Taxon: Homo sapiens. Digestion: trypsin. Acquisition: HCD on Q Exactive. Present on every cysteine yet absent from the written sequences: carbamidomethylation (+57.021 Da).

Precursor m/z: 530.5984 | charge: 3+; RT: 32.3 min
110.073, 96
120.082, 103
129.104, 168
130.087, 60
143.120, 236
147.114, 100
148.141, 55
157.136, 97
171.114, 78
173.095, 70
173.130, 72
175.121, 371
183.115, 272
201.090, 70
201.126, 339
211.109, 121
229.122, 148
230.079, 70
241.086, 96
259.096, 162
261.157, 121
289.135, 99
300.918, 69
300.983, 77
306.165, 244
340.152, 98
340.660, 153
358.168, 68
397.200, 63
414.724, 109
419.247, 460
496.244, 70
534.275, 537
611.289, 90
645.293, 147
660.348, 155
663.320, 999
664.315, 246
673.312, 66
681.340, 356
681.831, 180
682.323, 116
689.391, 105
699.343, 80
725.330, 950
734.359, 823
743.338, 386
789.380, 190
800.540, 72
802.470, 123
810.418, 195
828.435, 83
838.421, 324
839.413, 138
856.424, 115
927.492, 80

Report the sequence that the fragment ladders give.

Charge 3+ and m/z 530.5984 put the neutral mass of the precursor at 1588.773 Da.

y series, C-terminal residue first, counted from water plus a proton (19.018):
y1 175.121: +156.103 = R
y2 306.165: +131.044 = M
y3 419.247: +113.082 = L/I
y4 534.275: +115.028 = D
y5 663.320: +129.045 = E
y6 734.359: +71.039 = A
Remaining mass between the last y ion and MH+: 855.42 = residues left unassigned

In the b series, reading runs from the N-terminus and begins at a proton (1.007):
b2 229.122: +228.115 = perhaps D + L/I, or E + V (order unknown)
b3 358.168: +129.046 = E
b(n) 743.338: +385.170 = residues left unassigned
b(n) 856.424: +113.086 = L/I

Sequence with mass gaps: [228.115 Da]E[385.170 Da]LAEDLMR. L = Leu or Ile.

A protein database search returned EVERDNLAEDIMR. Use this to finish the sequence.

EV weighs 228.111, for the gap of 228.115.
RDN weighs 385.171, for the gap of 385.170.
Whole peptide: calculated 1588.752 Da, measured 1588.773.

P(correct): 99%
Peaks accounted for:
| m/z | ion |
|---|---|
| 173.095 | internal AE-CO |
| 175.121 | y_1 |
| 201.090 | internal AE |
| 201.126 | a_2 |
| 211.109 | b_2-H2O |
| 229.122 | b_2 |
| 230.079 | internal DN |
| 289.135 | y_2-NH3 |
| 306.165 | y_2 |
| 340.152 | b_3-H2O |
| 358.168 | b_3 |
| 419.247 | y_3 |
| 534.275 | y_4 |
| 611.289 | b_5-H2O |
| 663.320 | y_5 |
| 681.340 | y_11++ |
| 725.330 | b_6-H2O |
| 734.359 | y_6 |
| 743.338 | b_6 |
| 828.435 | a_7 |
| 838.421 | b_7-H2O |
| 839.413 | b_7-NH3 |
| 856.424 | b_7 |